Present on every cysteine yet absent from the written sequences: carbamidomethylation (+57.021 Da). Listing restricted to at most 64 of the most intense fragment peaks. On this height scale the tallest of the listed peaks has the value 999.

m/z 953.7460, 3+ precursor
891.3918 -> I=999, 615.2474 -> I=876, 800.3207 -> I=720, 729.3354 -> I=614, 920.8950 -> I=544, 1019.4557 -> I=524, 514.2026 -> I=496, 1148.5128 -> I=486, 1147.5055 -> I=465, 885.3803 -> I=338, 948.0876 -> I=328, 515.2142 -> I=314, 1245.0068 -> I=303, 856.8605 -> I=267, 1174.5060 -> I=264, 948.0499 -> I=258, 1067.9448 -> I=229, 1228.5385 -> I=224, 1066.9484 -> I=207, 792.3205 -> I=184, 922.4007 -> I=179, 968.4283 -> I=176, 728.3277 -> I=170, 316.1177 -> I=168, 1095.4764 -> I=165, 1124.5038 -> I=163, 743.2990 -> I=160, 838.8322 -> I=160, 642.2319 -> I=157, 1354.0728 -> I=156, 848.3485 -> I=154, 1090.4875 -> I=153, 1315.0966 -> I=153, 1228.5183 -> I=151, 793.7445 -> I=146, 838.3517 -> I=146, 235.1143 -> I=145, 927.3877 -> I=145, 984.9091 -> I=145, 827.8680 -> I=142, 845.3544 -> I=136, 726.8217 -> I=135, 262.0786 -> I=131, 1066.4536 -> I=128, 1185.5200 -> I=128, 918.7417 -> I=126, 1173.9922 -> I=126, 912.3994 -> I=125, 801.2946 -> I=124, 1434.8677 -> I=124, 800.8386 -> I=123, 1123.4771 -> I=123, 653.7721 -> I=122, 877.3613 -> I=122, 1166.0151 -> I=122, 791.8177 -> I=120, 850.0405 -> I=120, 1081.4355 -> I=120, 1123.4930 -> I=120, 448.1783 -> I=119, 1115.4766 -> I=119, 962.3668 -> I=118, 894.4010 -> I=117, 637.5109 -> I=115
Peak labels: {"y4+": 514.2026, "y5+": 615.2474, "y6+": 728.3277, "y7+": 891.3918, "y8+": 1019.4557, "y9+": 1090.4875, "y10+": 1147.5055, "b9+": 927.3877, "b15++": 800.3207, "b16++": 856.8605, "b17++": 885.3803, "b18++": 920.8950, "b19++": 984.9091, "b20++": 1066.4536, "y2-H2O+": 235.1143, "y15-H2O++": 845.3544, "b16-NH3++": 848.3485, "b23-NH3++": 1245.0068, "b20++ M+1": 1066.9484, "y10+ M+1": 1148.5128}
Hits: {"MTTASSPHNPQCTADLGAQYITCTPH": 0.90}
Modified residues: only the fixed ones | Error: -9.1 ppm | Matched intensity: 50% | Neutral mass: 2858.216 Da | Cleavage: one end was not made by the enzyme | Order not shown by the fragments: M1-N9, P10-D15, C23-H26

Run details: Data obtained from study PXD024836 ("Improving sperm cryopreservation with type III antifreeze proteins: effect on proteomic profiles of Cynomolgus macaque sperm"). Sample details: organism: Macaca fascicularis; material: sperm. Proteins were proteolysed with trypsin. MS used: timsTOF Pro.